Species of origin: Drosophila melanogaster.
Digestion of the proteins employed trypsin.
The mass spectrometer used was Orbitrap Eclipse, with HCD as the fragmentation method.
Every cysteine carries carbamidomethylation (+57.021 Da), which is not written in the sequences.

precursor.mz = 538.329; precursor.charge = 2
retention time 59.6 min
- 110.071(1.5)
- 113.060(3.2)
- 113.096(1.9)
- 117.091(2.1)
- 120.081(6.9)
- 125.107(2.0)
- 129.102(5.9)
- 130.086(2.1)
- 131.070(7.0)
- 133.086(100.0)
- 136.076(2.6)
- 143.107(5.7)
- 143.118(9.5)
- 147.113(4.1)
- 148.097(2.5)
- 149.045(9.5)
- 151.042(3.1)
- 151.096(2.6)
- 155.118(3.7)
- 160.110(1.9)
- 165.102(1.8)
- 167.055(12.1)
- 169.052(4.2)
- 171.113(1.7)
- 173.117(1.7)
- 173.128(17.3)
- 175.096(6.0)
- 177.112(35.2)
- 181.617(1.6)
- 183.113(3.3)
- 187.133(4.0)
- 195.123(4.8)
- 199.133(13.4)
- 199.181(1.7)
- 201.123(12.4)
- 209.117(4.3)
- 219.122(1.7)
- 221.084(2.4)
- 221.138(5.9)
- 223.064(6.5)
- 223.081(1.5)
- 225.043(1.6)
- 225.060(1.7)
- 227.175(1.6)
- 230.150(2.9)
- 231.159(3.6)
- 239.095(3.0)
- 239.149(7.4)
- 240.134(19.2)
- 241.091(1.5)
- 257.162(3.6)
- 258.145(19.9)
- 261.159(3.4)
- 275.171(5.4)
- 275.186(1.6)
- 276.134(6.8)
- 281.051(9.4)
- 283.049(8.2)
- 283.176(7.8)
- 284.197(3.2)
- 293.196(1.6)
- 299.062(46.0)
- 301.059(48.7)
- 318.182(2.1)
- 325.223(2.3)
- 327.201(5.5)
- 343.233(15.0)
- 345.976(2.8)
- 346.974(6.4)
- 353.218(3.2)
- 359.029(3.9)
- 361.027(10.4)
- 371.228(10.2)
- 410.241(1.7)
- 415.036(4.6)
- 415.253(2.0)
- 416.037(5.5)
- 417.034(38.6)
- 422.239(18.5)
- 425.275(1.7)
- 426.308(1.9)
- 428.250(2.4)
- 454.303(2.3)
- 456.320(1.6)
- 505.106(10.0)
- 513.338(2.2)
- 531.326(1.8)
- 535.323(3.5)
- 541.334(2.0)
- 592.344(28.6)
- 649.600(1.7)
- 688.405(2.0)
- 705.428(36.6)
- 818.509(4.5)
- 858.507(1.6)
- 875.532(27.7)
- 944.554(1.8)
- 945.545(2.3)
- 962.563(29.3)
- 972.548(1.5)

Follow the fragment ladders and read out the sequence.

Since the precursor at m/z 538.329 has charge 2+, its neutral mass is 1074.643 Da.

y series read C-terminus first; origin at water plus a proton (19.018):
y1 147.113: +128.095 = K
y2 275.171: +128.058 = Q
y3 422.239: +147.068 = F
y4 535.323: +113.084 = L/I
y5 592.344: +57.021 = G
y6 705.428: +113.084 = L/I
y7 818.509: +113.081 = L/I
y8 875.532: +57.023 = G
y9 962.563: +87.031 = S
From the final y ion to the whole peptide (MH+): 113.09 = L/I

In the b series, reading runs from the N-terminus and begins at a proton (1.007):
b2 201.123: +200.116 = a gap that could be L/I + S, or T + V
b3 258.145: +57.022 = G
b4 371.228: +113.083 = L/I
b6 541.334: +170.106 = a gap that could be A + V, or G + L/I

Peptide: LSGILGIFQK | calculated mass: 1074.644 Da. The mass differences alone cannot distinguish L from I.

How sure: very high, 99%
Peak labels: y1 = 147.113, y2 = 275.171, y3 = 422.239, y4 = 535.323, y5 = 592.344, y6 = 705.428, y6^2+ = 353.218, y7 = 818.509, y8 = 875.532, y9 = 962.563, b2 = 201.123, b3 = 258.145, b4 = 371.228, b6 = 541.334, y1-H2O = 129.102, y1-NH3 = 130.086, y2-H2O = 257.162, y6-NH3 = 688.405, y8-NH3 = 858.507, y9-H2O = 944.554, y9-NH3 = 945.545, b2-H2O = 183.113, b3-H2O = 240.134, a2 = 173.128, a3 = 230.150, a4 = 343.233, a6 = 513.338, int(GIL) = 284.197, int(GIF) = 318.182, immonium F = 120.081